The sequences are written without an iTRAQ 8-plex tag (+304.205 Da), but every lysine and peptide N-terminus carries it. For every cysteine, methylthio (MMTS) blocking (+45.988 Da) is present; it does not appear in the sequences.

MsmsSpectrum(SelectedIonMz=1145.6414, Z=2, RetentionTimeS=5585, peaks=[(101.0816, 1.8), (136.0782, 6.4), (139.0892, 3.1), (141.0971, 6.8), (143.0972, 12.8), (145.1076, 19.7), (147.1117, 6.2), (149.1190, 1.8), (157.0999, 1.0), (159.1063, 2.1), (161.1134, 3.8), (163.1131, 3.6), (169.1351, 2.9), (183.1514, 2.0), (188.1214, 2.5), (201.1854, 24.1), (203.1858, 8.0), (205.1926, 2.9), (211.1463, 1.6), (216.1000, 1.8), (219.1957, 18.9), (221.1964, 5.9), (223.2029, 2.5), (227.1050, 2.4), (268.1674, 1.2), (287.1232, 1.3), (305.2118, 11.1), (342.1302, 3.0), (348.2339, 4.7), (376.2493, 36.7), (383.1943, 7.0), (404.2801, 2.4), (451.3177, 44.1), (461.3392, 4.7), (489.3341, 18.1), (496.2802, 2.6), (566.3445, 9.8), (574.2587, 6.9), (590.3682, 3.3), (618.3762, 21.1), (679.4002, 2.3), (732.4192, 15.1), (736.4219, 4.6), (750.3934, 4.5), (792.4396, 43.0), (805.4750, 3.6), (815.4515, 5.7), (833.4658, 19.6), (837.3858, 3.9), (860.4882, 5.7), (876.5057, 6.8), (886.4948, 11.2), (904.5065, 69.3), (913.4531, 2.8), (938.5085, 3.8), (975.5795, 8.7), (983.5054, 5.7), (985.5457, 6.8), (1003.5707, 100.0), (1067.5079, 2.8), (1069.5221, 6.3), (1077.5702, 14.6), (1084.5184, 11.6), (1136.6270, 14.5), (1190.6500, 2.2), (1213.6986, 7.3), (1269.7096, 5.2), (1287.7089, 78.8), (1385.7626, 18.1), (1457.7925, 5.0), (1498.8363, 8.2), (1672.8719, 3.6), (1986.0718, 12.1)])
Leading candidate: ALENTAVPIGDLPEDK
Assignment confidence: near certain, 99%
Formula: C87[13C]14H168N24[15N]2O33
Theoretical neutral mass: 2289.2678 Da
Intensity explained: 70%
Residues the ladder does not order: G10-D11, P13-E14
Fragment matches:
1003.5707  b7
1287.7089  y9
904.5065  b6
451.3177  y1
792.4396  y4
376.2493  b1
618.3762  b3
833.4658  b5
489.3341  b2
1385.7626  b11
732.4192  b4
1077.5702  y7
1136.6270  precursor-18^2
886.4948  b6-18
305.2118  whole tag
566.3445  y2
975.5795  a7
1498.8363  b12
1213.6986  b9
383.1943  PIGD internal
876.5057  a6
815.4515  b5-18
461.3392  a2
805.4750  a5
342.1302  PED internal
1190.6500  y8
268.1674  AVP internal

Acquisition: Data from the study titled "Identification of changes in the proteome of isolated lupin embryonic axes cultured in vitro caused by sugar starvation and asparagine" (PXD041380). Organisms in this study: Lupinus albus and Lupinus mutabilis. The study asks how sugar starvation and asparagine feeding change the proteome of lupin embryonic axes, with a focus on lipid breakdown, peroxisomes and autophagy. Embryonic axes of white lupin and Andean lupin were isolated from imbibed seeds and cultured for 96 h in the dark on Heller medium with or without 60 mM sucrose, each with or without 35 mM asparagine. Proteins were compared by multiplexed iTRAQ labelling in three independent experiments. Recorded for this sample: material: embryonic axes; time: 96 h in vitro culture; medium: Heller medium. Enzymatic digestion was performed using trypsin. Spectra from Q Exactive.